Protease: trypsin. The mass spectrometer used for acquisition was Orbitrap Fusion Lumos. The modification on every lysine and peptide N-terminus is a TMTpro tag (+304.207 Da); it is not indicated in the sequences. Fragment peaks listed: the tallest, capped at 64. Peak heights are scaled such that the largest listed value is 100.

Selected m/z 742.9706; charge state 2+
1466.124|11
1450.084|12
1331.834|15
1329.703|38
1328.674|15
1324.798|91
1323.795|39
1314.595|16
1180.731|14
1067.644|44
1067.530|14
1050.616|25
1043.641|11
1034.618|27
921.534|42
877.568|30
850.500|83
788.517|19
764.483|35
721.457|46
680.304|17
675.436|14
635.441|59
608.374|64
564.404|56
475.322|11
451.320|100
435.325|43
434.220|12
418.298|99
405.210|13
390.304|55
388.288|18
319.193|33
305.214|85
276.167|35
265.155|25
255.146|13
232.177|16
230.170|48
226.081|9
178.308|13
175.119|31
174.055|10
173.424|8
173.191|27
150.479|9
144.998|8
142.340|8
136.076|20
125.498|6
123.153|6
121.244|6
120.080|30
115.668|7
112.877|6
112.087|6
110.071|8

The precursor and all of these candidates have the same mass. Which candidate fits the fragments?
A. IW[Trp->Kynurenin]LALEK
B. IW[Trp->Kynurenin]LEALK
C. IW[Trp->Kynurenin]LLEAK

Answer: B, IW[Trp->Kynurenin]LEALK. The b and y ions that match come to 8 for A, 12 for B and 8 for C.

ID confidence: very likely
Assignments: 305.214 cleaved tag | 390.304 a1 | 418.298 b1 | 451.320 y1 | 564.404 y2 | 608.374 b2 | 635.441 y3 | 721.457 b3 | 764.483 y4 | 850.500 b4 | 877.568 y5 | 921.534 b5 | 1034.618 b6 | 1050.616 y6-NH3 | 1067.644 y6